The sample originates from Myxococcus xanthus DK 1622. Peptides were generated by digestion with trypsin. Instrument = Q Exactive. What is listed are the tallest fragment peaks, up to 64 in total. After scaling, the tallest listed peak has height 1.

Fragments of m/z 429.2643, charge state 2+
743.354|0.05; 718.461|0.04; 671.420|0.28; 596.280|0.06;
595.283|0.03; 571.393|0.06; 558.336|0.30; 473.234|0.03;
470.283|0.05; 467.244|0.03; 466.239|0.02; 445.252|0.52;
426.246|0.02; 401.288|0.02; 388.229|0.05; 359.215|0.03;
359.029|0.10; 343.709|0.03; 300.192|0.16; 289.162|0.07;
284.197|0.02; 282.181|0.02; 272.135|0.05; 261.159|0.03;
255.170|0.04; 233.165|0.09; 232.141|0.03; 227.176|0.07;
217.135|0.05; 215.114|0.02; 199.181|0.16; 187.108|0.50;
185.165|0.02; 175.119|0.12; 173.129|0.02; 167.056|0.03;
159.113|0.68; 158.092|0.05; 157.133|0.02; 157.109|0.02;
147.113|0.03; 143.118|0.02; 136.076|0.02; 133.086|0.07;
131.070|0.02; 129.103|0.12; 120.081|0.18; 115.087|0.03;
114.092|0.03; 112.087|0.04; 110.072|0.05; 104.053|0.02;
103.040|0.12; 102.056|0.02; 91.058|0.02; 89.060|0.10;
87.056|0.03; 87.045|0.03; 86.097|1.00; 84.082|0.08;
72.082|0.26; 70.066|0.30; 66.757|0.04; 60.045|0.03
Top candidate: SVLLGVGGR
Estimated confidence: 99%
Modifications: none
Elemental formula: C37H68N12O11
Matched intensity: 67%
Backbone bonds with an ion: 7 of 8
Organism: Myxococcus xanthus
Measured neutral mass: 856.514 Da
Labelled peaks: 175.119 -> y1, 232.141 -> y2, 289.162 -> y3, 388.229 -> y4, 445.252 -> y5, 558.336 -> y6, 671.420 -> y7, 187.108 -> b2, 300.192 -> b3, 157.109 -> y1-H2O, 158.092 -> y1-NH3, 215.114 -> y2-NH3, 272.135 -> y3-NH3, 282.181 -> b3-H2O, 60.045 -> a1, 159.113 -> a2, 199.181 -> internal LL-CO, 227.176 -> internal LL, 284.197 -> internal LLG, 72.082 -> immonium V, 86.097 -> immonium L/I, 112.087 -> immonium R-NH3